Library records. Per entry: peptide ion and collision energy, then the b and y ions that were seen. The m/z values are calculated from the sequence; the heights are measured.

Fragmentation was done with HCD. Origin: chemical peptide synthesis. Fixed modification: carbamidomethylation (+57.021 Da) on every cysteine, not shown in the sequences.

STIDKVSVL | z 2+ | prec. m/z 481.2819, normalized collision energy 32
132.102=999 = y1
189.087=659 = b2
231.170=154 = y2
302.171=25 = b3
318.202=15 = y3
366.200=17 = b7^2+
387.242=38 = y7^2+
415.735=20 = b8^2+
417.198=102 = b4
417.271=23 = y4
545.293=58 = b5
545.366=147 = y5
644.361=246 = b6
660.393=696 = y6
731.393=403 = b7
773.477=453 = y7
830.462=104 = b8

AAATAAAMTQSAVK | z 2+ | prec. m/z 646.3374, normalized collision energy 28
143.081=878 = b2
147.113=999 = y1
214.119=756 = b3
246.181=156 = y2
315.166=446 = b4
386.203=706 = b5
457.241=328 = b6
528.278=283 = b7
633.357=398 = y6
764.397=610 = y7
835.434=882 = y8
906.471=909 = y9
977.508=466 = y10
1078.556=329 = y11

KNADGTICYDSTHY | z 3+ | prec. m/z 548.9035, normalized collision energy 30
182.081=326 = y1
243.145=47 = b2
294.143=46 = b6^2+
314.182=34 = b3
319.140=406 = y2
393.159=55 = y6^2+
420.188=93 = y3
429.209=81 = b4
430.700=32 = b8^2+
473.174=316 = y7^2+
486.231=90 = b5
507.220=338 = y4
587.278=999 = b6
622.247=711 = y5
700.362=778 = b7
785.310=897 = y6
860.393=193 = b8
945.341=664 = y7

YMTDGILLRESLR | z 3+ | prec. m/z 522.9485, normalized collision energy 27
175.119=13 = y1
295.111=54 = b2
443.777=13 = y7^2+
528.830=141 = y9^2+
586.343=101 = y10^2+
636.867=999 = y11^2+
702.387=219 = y12^2+
794.375=21 = b7

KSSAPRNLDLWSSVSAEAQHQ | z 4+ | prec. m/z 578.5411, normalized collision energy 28
147.076=524 = y1
284.135=108 = y2
342.159=34 = y6^2+
385.675=156 = y7^2+
412.194=62 = y3
423.563=121 = b11^3+
483.231=157 = y4
485.259=68 = b9^2+
541.801=190 = b10^2+
543.618=51 = b15^3+
567.297=68 = b16^3+
614.303=50 = y16^3+
634.841=186 = b11^2+
678.357=163 = b12^2+
683.311=153 = y6
699.343=109 = y19^3+
721.873=339 = b13^2+
722.363=287 = b20^3+
728.354=55 = y20^3+
770.343=999 = y7
814.923=28 = b15^2+
850.442=35 = b16^2+
869.411=31 = y8

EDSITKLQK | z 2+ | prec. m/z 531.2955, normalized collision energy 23
147.113=268 = y1
245.077=190 = b2
275.171=69 = y2
332.109=191 = b3
365.745=29 = y6^2+
388.255=128 = y3
409.261=999 = y7^2+
445.193=62 = b4
466.774=380 = y8^2+
516.350=167 = y4
546.241=42 = b5
617.398=675 = y5
674.336=26 = b6
730.482=166 = y6
787.420=89 = b7
817.514=376 = y7
915.478=222 = b8
932.541=38 = y8

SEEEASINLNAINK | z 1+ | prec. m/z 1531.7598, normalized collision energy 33
217.082=492 = b2
261.156=989 = y2
346.124=578 = b3
374.240=560 = y3
445.277=853 = y4
475.167=807 = b4
546.204=668 = b5
559.320=999 = y5
633.236=532 = b6
672.404=642 = y6
786.447=966 = y7
860.363=276 = b8
973.447=550 = b9
986.563=194 = y9
1057.600=238 = y10
1158.527=618 = b11